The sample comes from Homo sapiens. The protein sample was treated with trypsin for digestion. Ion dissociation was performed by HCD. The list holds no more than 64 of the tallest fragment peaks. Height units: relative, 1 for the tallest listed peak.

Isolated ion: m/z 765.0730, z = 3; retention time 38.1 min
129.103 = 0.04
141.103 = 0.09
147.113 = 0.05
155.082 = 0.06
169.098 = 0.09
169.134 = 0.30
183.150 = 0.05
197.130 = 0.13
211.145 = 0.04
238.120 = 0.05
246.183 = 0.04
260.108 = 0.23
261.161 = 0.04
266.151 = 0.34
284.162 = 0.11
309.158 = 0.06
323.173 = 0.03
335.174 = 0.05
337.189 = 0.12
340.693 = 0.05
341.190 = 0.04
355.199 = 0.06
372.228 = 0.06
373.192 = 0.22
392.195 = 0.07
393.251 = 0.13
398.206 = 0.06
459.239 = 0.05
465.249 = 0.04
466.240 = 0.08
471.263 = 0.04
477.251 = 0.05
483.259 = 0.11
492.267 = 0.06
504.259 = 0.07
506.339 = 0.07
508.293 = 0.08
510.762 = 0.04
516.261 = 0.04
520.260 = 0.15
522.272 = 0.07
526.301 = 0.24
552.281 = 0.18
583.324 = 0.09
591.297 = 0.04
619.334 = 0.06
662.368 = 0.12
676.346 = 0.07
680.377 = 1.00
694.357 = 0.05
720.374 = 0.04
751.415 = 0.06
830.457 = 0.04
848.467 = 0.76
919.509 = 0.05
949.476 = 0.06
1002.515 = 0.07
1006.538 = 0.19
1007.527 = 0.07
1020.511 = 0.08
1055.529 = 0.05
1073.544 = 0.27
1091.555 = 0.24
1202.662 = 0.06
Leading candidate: PLGSGAGPGPTGAAPVSAPAPGPGPAGK
Match probability: 0.99
Chemical formula: C101H161N29O32
Mass error: +4.8 ppm
From protein: Striatin-4 (STRN4, Q9NRL3)
Organism: Homo sapiens
Residues the ladder does not order: P1-L2, G3-S4, G5-A6, G7-G9, P10-G12, P15-V16, P23-G24, P25-G27
Fragment ions:
  129.103 y1-H2O
  141.103 internal AP-CO
  147.113 y1
  155.082 internal GP
  169.098 internal AP
  169.134 internal PV-CO
  183.150 a2
  197.130 internal PV
  211.145 b2
  266.151 internal PAP
  284.162 internal PVS
  309.158 internal GPGP
  323.173 internal PAPG
  337.189 b4-H2O
  340.693 y8 2+
  355.199 b4
  372.228 y4
  398.206 internal PTGAA
  465.249 b6-H2O
  477.251 internal PAPGPG
  483.259 b6
  522.272 b7-H2O
  526.301 y6
  583.324 y7
  676.346 b9-H2O
  680.377 y8
  694.357 b9
  751.415 y9
  848.467 y10
  919.509 y11
  949.476 b12
  1002.515 b13-H2O
  1006.538 y12
  1020.511 b13
  1073.544 b14-H2O
  1091.555 b14
  1202.662 y14